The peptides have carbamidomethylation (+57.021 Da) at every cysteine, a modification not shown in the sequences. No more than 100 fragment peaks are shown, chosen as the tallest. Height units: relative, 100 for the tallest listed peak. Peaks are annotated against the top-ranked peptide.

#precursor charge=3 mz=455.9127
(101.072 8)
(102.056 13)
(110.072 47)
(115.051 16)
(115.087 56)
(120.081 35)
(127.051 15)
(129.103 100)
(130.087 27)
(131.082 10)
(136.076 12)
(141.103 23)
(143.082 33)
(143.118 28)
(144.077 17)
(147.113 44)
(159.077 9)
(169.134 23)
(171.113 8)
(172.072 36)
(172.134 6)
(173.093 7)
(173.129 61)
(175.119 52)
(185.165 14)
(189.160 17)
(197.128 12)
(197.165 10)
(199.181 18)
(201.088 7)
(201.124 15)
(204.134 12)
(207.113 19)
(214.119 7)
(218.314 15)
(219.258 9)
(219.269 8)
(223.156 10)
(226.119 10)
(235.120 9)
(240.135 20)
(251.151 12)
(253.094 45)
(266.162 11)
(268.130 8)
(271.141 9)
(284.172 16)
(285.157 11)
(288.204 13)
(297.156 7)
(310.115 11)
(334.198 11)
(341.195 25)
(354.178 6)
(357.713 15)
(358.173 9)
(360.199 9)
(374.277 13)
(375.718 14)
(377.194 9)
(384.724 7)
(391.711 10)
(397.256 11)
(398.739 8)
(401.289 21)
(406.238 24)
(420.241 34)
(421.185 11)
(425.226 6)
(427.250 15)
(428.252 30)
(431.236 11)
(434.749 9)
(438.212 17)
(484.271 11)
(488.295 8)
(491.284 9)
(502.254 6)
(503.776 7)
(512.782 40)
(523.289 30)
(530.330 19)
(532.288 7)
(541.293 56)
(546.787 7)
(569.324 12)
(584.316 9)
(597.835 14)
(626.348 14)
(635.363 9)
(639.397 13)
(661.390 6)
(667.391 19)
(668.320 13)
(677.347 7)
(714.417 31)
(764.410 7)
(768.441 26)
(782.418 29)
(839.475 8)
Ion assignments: {"y(1) +R": 175.119, "y(2) +L": 288.204, "y(3) +I": 401.289, "y(4) +E": 530.330, "y(5) +H": 667.391, "y(5)++": 334.198, "y(6) +D": 782.418, "y(6)++": 391.711, "y(7)++ +K[GG]": 512.782, "y(8)++ +G": 541.293, "y(9)++ +L": 597.835, "y(10)++ +G": 626.348, "b(2) +NG": 172.072, "b(3) +L": 285.157, "b(5) +GK[GG]": 584.316, "y(6)-H2O": 764.410, "y(7)-H2O++": 503.776, "y(8)-H2O++": 532.288, "b(3)-NH3": 268.130, "a(2)": 144.077, "E immonium": 102.056, "H immonium": 110.072}
Proposed sequence: NGLGK[GG]DHEILR
Estimated confidence: near certain, 99%
Lower-ranked matches: n/a
Chemical formula: C57H96N20O19 | Calculated mass: 1364.7161 Da | Matched intensity: 26% | Cleavages seen: 10 of 10 | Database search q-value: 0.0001 | Stretches of unproven order: none

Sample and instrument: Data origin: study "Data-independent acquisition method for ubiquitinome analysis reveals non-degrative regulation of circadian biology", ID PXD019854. Sample organism: Homo sapiens. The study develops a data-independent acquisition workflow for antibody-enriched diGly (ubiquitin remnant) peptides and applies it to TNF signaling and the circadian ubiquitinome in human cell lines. Recorded for this sample: strain: U2OS; material: cells; treatment: MG132 (proteasome inhibitor); dose: 10 µM; time: 4 h; medium: DMEM with 10% fetal bovine serum; extract: diGly (K-ε-GG) antibody enrichment; fraction: pool P2. Protease for the digest: trypsin. The instrument in this experiment was Q Exactive; ions were fragmented by HCD.